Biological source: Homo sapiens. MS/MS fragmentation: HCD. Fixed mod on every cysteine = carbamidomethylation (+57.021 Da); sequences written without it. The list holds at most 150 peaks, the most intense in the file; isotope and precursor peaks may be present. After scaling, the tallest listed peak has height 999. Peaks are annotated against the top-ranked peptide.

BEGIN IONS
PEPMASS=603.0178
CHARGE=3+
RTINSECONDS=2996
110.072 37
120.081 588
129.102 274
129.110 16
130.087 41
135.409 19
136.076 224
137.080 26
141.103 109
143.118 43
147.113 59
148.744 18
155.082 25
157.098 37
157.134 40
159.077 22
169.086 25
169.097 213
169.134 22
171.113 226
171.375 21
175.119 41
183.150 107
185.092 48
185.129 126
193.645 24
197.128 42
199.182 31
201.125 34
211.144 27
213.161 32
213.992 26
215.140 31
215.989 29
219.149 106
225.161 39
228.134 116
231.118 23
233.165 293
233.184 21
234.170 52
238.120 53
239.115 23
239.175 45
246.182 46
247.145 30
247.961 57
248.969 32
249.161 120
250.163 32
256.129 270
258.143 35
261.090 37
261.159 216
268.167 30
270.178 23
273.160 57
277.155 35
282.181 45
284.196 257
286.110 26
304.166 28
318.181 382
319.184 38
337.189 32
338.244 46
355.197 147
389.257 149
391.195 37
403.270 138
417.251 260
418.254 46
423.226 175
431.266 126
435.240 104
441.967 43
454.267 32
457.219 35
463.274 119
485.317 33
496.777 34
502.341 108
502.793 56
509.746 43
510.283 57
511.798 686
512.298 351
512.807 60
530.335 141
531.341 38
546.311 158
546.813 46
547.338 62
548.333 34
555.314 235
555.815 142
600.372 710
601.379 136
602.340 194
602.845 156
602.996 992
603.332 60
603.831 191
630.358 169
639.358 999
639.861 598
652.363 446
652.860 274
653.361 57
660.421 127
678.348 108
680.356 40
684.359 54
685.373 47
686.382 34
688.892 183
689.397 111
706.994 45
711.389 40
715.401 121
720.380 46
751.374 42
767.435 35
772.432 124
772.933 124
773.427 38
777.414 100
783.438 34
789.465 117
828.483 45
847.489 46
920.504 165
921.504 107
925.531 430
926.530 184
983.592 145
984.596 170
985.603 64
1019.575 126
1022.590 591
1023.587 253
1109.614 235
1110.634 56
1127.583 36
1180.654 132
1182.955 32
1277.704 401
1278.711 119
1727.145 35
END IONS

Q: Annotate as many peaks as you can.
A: 147.113 = y1 +K, 246.182 = y2 +V, 600.372 = y5 +PEK, 715.401 = y6 +D, 828.483 = y7 +L, 925.531 = y8 +P, 463.274 = y8^2, 1022.590 = y9 +P, 511.798 = y9^2, 1109.614 = y10 +S, 555.314 = y10^2, 1180.654 = y11 +A, 1277.704 = y12 +P, 639.358 = y12^2, 688.892 = y13^2 +V, 847.489 = y16^2 +GLF, 171.113 = b2 +IG, 284.196 = b3 +L, 431.266 = b4 +F, 530.335 = b5 +V, 129.102 = y1-H2O, 130.087 = y1-NH3, 454.267 = y8-H2O^2, 502.793 = y9-H2O^2, 546.311 = y10-H2O^2, 630.358 = y12-H2O^2, 767.435 = b8-H2O, 772.432 = b15-H2O^2, 143.118 = a2, 403.270 = a4, 502.341 = a5, 141.103 = internal-PA-CO, 157.098 = internal-SP-CO, 159.077 = internal-AS, 169.097 = internal-PA, 169.134 = internal-VP-CO, 183.150 = internal-PL-CO, 185.092 = internal-SP, 197.128 = internal-VP, 211.144 = internal-PL, 219.149 = internal-FV-CO, 233.165 = internal-LF-CO, 238.120 = internal-PAS-H2O, 247.145 = internal-FV, 256.129 = internal-PAS, 258.143 = internal-EK, 261.159 = internal-LF, 268.167 = internal-VPA, 318.181 = internal-GLF, 337.189 = internal-PEK-H2O, 355.197 = internal-PEK, 417.251 = internal-GLFV, 423.226 = internal-PPLD, 120.081 = Imm-F, 234.170 = internal-LF-CO isotope, 319.184 = internal-GLF isotope, 418.254 = internal-GLFV isotope, 512.298 = y9^2 isotope, 531.341 = b5 isotope, 546.813 = y10-H2O^2 isotope, 555.815 = y10^2 isotope, 601.379 = y5 isotope, 639.861 = y12^2 isotope, 689.397 = y13^2 isotope, 772.933 = b15-H2O^2 isotope, 926.530 = y8 isotope, 1023.587 = y9 isotope, 1278.711 = y12 isotope

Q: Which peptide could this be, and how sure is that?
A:
1. IGLFVPASPPLDPEKVK (prob. 99%)

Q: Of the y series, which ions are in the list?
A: y1, y2, y5, y6, y7, y8, y9, y10, y11, y12, y13 and y16.

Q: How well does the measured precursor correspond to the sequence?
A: Theoretical m/z = 603.0170, thus error = +1.4 ppm.

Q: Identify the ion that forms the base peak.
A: m/z 639.358 is due to y12^2, that is, the last 12 residues (PASPPLDPEKVK), charge 2+.

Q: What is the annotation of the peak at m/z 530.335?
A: The peak at m/z 530.335 belongs to b5, i.e. the first 5 residues (IGLFV), charge 1+.